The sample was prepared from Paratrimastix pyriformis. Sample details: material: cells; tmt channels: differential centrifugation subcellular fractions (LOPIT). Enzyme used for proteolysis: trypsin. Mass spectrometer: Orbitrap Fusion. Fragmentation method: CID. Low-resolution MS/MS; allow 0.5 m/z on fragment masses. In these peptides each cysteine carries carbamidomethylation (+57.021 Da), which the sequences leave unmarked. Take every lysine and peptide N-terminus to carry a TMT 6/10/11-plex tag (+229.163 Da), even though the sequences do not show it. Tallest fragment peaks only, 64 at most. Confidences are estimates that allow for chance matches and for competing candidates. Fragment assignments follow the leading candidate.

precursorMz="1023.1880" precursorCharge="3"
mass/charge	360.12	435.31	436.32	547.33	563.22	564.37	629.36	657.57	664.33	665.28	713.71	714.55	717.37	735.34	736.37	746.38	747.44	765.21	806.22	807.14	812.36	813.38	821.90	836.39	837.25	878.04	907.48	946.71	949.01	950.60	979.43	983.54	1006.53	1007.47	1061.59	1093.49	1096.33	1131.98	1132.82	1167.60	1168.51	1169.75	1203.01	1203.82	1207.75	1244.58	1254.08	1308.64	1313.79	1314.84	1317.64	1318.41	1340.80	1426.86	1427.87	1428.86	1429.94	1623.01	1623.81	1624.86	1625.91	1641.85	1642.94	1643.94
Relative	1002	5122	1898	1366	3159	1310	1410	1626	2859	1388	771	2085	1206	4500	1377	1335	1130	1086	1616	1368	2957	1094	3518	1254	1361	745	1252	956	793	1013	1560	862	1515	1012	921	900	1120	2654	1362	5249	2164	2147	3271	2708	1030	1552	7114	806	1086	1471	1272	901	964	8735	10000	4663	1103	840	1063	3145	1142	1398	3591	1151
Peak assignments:
1426.86: b11
1254.08: y22(2+)
435.31: y3
735.34: y6
821.90: y14(2+)
1203.01: b20(2+)
563.22: y4
812.36: b13(2+) or y14-18(2+)
664.33: y5
1131.98: b18(2+)
436.32: y3+i
657.57: b10(2+) or b4-18
806.22: y7
1006.53: y9
1641.85: y14
665.28: y5+i
736.37: y6+i
746.38: b5
564.37: y4+i
1317.64: y23(2+) or b22(2+)
717.37: y6-18
1096.33: b17(2+)
1313.79: b10
1007.47: y9+i
946.71: b7
1061.59: y18(2+)
1093.49: b8
1623.01: b13
713.71: b11(2+)
878.04: y15(2+)
Possible identities:
1. FGQLAAEM(ox)YGIPVYLYEAAATQPYR, confident
Modifications: oxidation on M8
Backbone bonds with an ion: 14 of 24
Species: Paratrimastix pyriformis
Neutral mass: 3066.542 Da